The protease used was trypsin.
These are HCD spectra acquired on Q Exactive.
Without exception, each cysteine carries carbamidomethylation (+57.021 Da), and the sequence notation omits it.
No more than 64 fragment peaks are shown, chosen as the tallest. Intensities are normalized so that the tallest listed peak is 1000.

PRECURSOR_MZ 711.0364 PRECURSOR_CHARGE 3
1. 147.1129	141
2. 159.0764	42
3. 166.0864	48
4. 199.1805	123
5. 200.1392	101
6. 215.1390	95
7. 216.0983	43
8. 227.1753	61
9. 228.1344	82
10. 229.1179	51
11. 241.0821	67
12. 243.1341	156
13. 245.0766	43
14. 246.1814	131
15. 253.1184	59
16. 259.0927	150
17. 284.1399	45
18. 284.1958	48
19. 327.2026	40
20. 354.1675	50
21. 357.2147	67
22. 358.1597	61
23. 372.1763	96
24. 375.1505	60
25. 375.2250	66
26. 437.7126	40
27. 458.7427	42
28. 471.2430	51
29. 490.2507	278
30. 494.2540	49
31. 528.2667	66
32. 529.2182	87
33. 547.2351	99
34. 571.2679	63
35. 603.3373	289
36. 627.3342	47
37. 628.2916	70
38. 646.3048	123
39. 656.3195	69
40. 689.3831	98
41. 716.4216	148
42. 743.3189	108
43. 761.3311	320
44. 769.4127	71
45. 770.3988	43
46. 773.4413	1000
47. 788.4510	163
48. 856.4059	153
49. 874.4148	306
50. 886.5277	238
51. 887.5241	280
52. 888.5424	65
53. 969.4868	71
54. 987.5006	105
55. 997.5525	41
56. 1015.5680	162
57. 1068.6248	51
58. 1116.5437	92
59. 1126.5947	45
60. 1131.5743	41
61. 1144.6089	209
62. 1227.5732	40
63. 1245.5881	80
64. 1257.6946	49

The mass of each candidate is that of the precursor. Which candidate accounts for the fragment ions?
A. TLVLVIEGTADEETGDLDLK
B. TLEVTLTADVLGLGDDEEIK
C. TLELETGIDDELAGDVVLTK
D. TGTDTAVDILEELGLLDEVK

(D)
How many b and y ions does each candidate match? 4 for A, 2 for B, 2 for C and 20 for D.

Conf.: 0.99
Assignments:
- y1, 147.1129
- y2, 246.1814
- y3, 375.2250
- y4, 490.2507
- y5, 603.3373
- y6, 716.4216
- y7, 773.4413
- y8, 886.5277
- y9, 1015.5680
- y10, 1144.6089
- y11, 1257.6946
- b2, 159.0764
- b4, 375.1505
- b6, 547.2351
- b7, 646.3048
- b8, 761.3311
- b9, 874.4148
- b10, 987.5006
- b11, 1116.5437
- b12, 1245.5881
- y3-H2O, 357.2147
- y9-H2O, 997.5525
- y10-H2O, 1126.5947
- b7-H2O, 628.2916
- b8-H2O, 743.3189
- b9-H2O, 856.4059
- b10-H2O, 969.4868
- b12-H2O, 1227.5732
- int. LE-CO, 215.1390
- int. DI, 229.1179
- int. EE-H2O, 241.0821
- int. LE, 243.1341
- int. DE, 245.0766
- int. EE, 259.0927
- int. LEE-H2O, 354.1675
- int. LDE, 358.1597
- int. LEE, 372.1763
- int. DILE, 471.2430
Looks chimeric with: IIGADADIFSQIVVDAATAIK (3+), giving b2 227.1753, b3 284.1958, y7 689.3831, b8 769.4127, y8 788.4510, y9 887.5241, b11 1131.5743